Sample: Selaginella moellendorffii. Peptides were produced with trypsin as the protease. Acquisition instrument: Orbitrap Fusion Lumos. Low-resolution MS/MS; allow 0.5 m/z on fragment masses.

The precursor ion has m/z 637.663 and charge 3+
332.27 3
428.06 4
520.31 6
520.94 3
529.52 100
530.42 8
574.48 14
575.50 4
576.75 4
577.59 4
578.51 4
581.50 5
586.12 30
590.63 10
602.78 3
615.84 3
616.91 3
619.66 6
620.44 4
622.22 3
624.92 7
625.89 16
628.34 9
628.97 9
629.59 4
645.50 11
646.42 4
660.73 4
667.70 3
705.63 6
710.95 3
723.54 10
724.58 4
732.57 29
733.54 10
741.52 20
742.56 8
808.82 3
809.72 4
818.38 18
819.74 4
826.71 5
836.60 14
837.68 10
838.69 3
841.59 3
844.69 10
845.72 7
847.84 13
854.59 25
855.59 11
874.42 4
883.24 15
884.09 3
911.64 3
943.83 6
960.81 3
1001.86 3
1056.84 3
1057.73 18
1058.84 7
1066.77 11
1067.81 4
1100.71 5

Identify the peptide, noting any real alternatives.
FETLSYLPDLSADQIAK
Reliability: very high

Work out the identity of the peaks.
y10++ (529.52), y5+ (574.48), y5+ M+1 (575.50), b5+ (578.51), y11++ (586.12), b10++ (590.63), y6+ (645.50), y6+ M+1 (646.42), y12++ (667.70), b6-H2O+ (723.54), b6-H2O+ M+1 (724.58), y7+ (732.57), y7+ M+1 (733.54), b6+ (741.52), b6+ M+1 (742.56), y15++ (818.38), b7-H2O+ (836.60), b7-H2O+ M+1 (837.68), b15++ (847.84), b7+ (854.59), b7+ M+1 (855.59), b16++ (883.24), y10+ (1057.73), y10+ M+1 (1058.84), b9+ (1066.77), b9+ M+1 (1067.81)

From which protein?
Ribulose bisphosphate carboxylase small subunit, chloroplastic (RBCS, D8T7L5), residues 70 to 86.

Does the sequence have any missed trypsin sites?
It has none.

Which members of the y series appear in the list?
y5, y6, y7, y10, y11, y12 and y15.